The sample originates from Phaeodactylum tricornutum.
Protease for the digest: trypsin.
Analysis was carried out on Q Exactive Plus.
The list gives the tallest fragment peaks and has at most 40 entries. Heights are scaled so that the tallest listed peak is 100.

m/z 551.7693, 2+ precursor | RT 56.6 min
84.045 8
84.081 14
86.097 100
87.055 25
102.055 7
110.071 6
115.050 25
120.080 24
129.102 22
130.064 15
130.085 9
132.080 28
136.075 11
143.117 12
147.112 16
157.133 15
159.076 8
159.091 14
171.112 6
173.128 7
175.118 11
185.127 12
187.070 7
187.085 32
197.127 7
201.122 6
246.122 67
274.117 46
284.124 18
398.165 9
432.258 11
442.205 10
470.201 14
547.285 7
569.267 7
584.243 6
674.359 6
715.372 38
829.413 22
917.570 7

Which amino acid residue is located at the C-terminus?
Lysine, K.

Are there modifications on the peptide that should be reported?
No, none to report.

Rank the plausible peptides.
SWNPADWVK - very strong

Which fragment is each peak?
y1 147.112
y3 432.258
y4 547.285
y6 715.372
y7 829.413
b2 274.117
y1-H2O 129.102
y1-NH3 130.085
a2 246.122
int(PAD) 284.124
int(NPAD) 398.165
int(PADW) 470.201
int(PADWV) 569.267
K-NH3 immonium 84.081
N immonium 87.055
W immonium 159.091

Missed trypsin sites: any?
Count: 0.

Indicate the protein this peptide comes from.
Uncharacterized protein (PTTT1_LOCUS48312, A0A8J9SEJ9), residues 200 to 208.